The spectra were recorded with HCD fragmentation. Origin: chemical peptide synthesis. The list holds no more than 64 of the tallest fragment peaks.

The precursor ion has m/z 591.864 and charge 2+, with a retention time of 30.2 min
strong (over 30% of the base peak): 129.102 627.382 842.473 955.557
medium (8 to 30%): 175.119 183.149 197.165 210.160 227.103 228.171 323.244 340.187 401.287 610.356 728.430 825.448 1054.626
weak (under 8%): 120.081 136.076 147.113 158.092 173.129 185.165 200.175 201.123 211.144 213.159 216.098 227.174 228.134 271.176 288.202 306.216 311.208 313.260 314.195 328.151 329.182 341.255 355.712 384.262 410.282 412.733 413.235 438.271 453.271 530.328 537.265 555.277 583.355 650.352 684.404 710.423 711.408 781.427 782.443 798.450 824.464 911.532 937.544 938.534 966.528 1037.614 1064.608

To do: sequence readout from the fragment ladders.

The precursor m/z of 591.864 at charge 2+ translates to a neutral mass of 1181.713 Da.

y-ion series, C-terminus onward, starting at 19.018 (water plus a proton):
y1 175.119: +156.101 = R
y2 288.202: +113.083 = L/I
y3 401.287: +113.085 = L/I
y4 530.328: +129.041 = E
y5 627.382: +97.054 = P
y6 728.430: +101.048 = T
y7 842.473: +114.043 = N
y8 955.557: +113.084 = L/I
y9 1054.626: +99.069 = V
Interval from the last y ion to the full peptide (MH+): 128.09 = K

Start at 1.007 (a proton) and follow the b series from the N-terminus:
b2 228.171: +227.164 = a gap that could be K + V
b3 341.255: +113.084 = L/I
b ion 782.443: +441.188 = an unassigned stretch
MH+ - H2O - last b ion: 382.27 = an unassigned stretch

Spectrum assigned to KVINTPEILR (calc. 1181.713 Da). The ladders do not distinguish L from I.

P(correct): 0.99
Marked peaks: y1-NH3 (158.092), y1 (175.119), VI-CO internal (185.165), a2 (200.175), b2-H2O (210.160), b2-NH3 (211.144), VI internal (213.159), NT internal (216.098), PE internal (227.103), IL internal (227.174), IN internal (228.134), b2 (228.171), y2-NH3 (271.176), y2 (288.202), a3 (313.260), y5²⁺ (314.195), b3-H2O (323.244), TPE internal (328.151), INT internal (329.182), PEI internal (340.187), b3 (341.255), y6-H2O²⁺ (355.712), y3-NH3 (384.262), y3 (401.287), y7-H2O²⁺ (412.733), b4-NH3 (438.271), PEIL internal (453.271), y4 (530.328), parent-NH3²⁺ (583.355), y5-NH3 (610.356), y5 (627.382), y6-H2O (710.423), y6-NH3 (711.408), y6 (728.430), b7 (782.443), y7-H2O (824.464), y7-NH3 (825.448), y7 (842.473), y8-H2O (937.544), y8-NH3 (938.534), y8 (955.557), y9 (1054.626)